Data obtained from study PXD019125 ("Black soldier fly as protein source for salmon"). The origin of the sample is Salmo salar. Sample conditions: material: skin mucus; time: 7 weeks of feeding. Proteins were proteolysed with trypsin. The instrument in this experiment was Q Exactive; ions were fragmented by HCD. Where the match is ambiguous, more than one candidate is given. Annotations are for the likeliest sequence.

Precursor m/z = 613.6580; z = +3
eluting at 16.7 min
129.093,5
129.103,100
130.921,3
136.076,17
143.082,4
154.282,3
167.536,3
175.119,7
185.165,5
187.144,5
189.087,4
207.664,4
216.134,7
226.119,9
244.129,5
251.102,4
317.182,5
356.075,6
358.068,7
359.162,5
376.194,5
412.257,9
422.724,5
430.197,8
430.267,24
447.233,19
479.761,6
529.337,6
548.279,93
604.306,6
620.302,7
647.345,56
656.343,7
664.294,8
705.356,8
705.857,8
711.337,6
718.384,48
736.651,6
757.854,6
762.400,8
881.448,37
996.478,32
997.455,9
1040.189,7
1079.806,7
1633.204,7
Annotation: {"136.08": "imm(Y)", "175.12": "y1", "189.09": "b2", "216.13": "int(SK)", "244.13": "int(DK)", "317.18": "b3", "376.19": "y3", "412.26": "b4-H2O", "430.27": "b4", "447.23": "y4", "479.76": "b9^2", "529.34": "b5", "548.28": "y5", "620.30": "y11^2", "647.35": "y6", "705.36": "y13^2", "705.86": "y13^2 13C", "718.38": "y7", "881.45": "y8", "996.48": "y9"}
First choice: TSKIVADKDYAVTANSR
Match probability: 99%
Error: -0.7 ppm; Intensity explained: 61%; Bonds covered: 13 of 16; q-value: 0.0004; Source protein: L-lactate dehydrogenase (LDHB, B5X4K4); Location: 75-91; Organism: Salmo salar